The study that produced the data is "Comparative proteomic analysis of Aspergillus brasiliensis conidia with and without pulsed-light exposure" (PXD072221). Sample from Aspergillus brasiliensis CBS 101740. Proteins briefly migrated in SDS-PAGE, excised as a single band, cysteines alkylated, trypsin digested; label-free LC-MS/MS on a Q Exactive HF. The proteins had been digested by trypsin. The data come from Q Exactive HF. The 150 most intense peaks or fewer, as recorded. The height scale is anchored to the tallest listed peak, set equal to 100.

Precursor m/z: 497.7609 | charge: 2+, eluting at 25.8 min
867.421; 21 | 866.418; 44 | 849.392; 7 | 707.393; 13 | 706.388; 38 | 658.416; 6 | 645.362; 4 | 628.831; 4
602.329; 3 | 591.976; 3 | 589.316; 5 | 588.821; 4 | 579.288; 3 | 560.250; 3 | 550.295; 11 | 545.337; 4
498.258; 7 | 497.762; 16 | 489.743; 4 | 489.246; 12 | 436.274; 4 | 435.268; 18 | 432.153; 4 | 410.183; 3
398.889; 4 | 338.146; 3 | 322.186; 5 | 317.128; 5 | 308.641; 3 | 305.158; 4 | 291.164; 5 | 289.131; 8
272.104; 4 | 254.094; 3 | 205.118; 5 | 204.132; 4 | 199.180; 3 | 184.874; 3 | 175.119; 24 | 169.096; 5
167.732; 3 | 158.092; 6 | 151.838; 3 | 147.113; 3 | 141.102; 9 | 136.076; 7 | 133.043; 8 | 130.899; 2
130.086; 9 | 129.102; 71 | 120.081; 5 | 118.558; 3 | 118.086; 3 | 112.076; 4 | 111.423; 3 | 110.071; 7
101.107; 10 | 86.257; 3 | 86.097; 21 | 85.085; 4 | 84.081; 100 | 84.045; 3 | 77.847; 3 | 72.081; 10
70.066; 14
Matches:
  KC[+57.0215]GVDIFR (0.99)
Modifications: carbamidomethylation on C2
Molecular formula: C43H71N13O12S
Error: +0.7 ppm
Explained intensity: 64%
Bonds covered: 6 of 7
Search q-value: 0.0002
Species: Aspergillus brasiliensis
Fragment assignments:
ion	m/z
V immonium	72.081
K-NH3 immonium	84.081
K-NH3 immonium isotope	85.085
L/I immonium	86.097
a1+	101.107
F immonium	120.081
C(cam) immonium	133.043
y1-NH3+	158.092
y1+	175.119
b2-NH3+	272.104
b2+	289.131
y2-NH3+	305.158
internal C[+57.0215]GV	317.128
y2+	322.186
internal C[+57.0215]GVD	432.153
y3+	435.268
y3+ isotope	436.274
precursor-NH3++	489.246
precursor-NH3++ isotope	489.743
precursor++	497.762
y4+	550.295
b5+	560.250
y6+	706.388
y6+ isotope	707.393
y7-NH3+	849.392
y7+	866.418
y7+ isotope	867.421